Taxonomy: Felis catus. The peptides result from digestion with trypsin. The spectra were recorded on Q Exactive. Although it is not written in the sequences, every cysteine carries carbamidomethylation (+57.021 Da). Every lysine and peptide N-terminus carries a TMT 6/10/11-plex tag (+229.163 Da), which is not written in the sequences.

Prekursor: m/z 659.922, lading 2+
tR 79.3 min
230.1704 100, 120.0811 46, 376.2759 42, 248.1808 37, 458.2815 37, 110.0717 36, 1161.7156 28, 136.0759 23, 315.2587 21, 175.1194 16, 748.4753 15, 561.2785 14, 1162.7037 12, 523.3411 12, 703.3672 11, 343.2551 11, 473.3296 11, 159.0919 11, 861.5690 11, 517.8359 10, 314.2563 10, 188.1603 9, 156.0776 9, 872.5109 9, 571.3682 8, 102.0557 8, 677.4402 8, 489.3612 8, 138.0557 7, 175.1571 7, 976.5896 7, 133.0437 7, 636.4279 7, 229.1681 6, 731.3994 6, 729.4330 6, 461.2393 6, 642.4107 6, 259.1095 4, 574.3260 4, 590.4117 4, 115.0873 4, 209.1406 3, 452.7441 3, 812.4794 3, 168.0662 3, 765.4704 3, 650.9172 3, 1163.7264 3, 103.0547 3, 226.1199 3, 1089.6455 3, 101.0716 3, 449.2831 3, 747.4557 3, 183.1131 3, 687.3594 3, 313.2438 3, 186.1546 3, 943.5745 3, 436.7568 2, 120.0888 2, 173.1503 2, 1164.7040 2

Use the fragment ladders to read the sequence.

Precursor m/z 659.922, charge 2+, neutral mass 1317.829 Da.

y-ion series, C-terminus onward, starting at 19.018 (water plus a proton):
y1 376.2759: +357.2581 = K(+229.16)
y2 489.3612: +113.0853 = L/I
y3 590.4117: +101.0505 = T
y4 677.4402: +87.0285 = S
y5 748.4753: +71.0351 = A
y6 861.5690: +113.0937 = L/I
y7 976.5896: +115.0206 = D
From the last y ion up to MH+: 342.25 = L/I with the terminal +229.16

The b series goes from the N-terminus, and its starting value is a proton (1.007):
b1 343.2551: +342.2478 = L/I with the terminal +229.16
b2 458.2815: +115.0264 = D
b3 571.3682: +113.0867 = L/I
b4 642.4107: +71.0425 = A
b5 729.4330: +87.0223 = S
b7 943.5745: +214.1415 = possibly L/I + T
Step from the last b ion to MH+ less water: 357.25 = K(+229.16)

The matching sequence is LDIASTLK, which has a calculated mass of 1317.827 Da. Caveat: nothing in these steps tells L from I.

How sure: 0.99
Assignments:
230.1704  intact tag
315.2587  a1
343.2551  b1
376.2759  y1
458.2815  b2
489.3612  y2
571.3682  b3
590.4117  y3
642.4107  b4
650.9172  parent-H2O^2
677.4402  y4
729.4330  b5
748.4753  y5
812.4794  b6-H2O
861.5690  y6
943.5745  b7
976.5896  y7